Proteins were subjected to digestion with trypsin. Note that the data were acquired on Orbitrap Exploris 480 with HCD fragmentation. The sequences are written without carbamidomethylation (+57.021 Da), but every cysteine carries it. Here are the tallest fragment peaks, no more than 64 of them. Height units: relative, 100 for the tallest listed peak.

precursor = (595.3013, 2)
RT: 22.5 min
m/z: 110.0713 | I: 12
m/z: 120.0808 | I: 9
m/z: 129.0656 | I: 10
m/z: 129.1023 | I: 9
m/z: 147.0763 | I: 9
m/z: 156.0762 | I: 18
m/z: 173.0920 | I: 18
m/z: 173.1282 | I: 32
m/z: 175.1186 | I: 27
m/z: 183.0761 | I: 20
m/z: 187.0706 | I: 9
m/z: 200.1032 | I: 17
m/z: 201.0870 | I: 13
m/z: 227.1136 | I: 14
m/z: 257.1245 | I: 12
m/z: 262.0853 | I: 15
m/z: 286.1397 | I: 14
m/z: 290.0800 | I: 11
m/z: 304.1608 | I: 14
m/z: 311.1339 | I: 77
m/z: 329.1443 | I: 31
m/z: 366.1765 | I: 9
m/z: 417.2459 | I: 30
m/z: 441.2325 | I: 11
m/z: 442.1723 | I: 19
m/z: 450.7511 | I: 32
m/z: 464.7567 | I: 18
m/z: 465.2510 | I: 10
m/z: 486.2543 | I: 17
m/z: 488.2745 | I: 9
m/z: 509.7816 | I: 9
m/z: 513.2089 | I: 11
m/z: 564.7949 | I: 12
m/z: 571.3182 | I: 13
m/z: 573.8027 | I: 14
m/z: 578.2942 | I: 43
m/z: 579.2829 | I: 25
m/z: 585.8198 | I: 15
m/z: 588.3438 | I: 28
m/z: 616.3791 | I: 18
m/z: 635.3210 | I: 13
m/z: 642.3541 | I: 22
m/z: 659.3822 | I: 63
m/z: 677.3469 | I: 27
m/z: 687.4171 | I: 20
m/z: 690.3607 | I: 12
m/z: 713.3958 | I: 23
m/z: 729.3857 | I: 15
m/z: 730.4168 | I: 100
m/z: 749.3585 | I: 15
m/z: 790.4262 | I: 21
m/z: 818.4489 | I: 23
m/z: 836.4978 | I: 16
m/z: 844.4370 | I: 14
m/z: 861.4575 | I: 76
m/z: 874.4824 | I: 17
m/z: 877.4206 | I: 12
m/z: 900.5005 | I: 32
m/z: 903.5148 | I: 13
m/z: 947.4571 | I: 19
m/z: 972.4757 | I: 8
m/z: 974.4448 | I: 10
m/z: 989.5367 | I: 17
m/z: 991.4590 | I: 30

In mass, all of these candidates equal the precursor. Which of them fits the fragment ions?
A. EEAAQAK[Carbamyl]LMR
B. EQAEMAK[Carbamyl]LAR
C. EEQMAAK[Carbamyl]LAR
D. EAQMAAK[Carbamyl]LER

D = EAQMAAK[Carbamyl]LER. Number of matched b and y ions: 1 for A, 3 for B, 1 for C and 9 for D.

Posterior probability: 90%
Peak labels: 173.0920 [a(2)]; 175.1186 [y(1)]; 183.0761 [b(2)-H2O]; 200.1032 [internal-AQ]; 201.0870 [b(2)]; 304.1608 [y(2)]; 311.1339 [b(3)-H2O]; 329.1443 [b(3)]; 417.2459 [y(3)]; 442.1723 [b(4)-H2O]; 486.2543 [y(8)-H2O^2+]; 513.2089 [b(5)-H2O]; 571.3182 [y(4)-NH3]; 588.3438 [y(4)]; 642.3541 [y(5)-NH3]; 659.3822 [y(5)]; 713.3958 [y(6)-NH3]; 730.4168 [y(6)]; 844.4370 [y(7)-NH3]; 861.4575 [y(7)]